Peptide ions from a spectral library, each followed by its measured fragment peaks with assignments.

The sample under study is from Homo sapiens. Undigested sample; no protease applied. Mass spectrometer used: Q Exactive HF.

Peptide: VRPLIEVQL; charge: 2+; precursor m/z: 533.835
(82.379, 6.1)
(83.698, 7.1)
(83.715, 61.6)
(84.045, 21.4) (E-H2O immonium)
(86.097, 51.6) (L/I immonium)
(87.463, 6.3)
(101.071, 17.7) (Q immonium)
(105.175, 7.5)
(107.437, 6.7)
(130.795, 17.1)
(130.810, 42.4)
(130.819, 26.3)
(132.102, 21.6) (y1)
(177.315, 7.5)
(178.597, 7.1)
(200.455, 7.3)
(209.296, 19.9)
(209.307, 12.6)
(216.969, 7.1)
(239.150, 8.6) (b2-NH3)
(242.150, 24.9) (y2-H2O)
(243.133, 19.1) (y2-NH3)
(370.238, 7.8)
(466.312, 10.4) (b4)
(477.510, 8.9)
(523.219, 13.8)
(523.258, 11.9)
(579.397, 23.5) (b5)
(687.313, 10.4)
(708.440, 100.0) (b6)
(735.963, 12.4)
(807.505, 31.8) (b7)
(887.367, 13.9)
(1000.533, 12.9)
(1053.860, 15.3)
Certainty: 0.99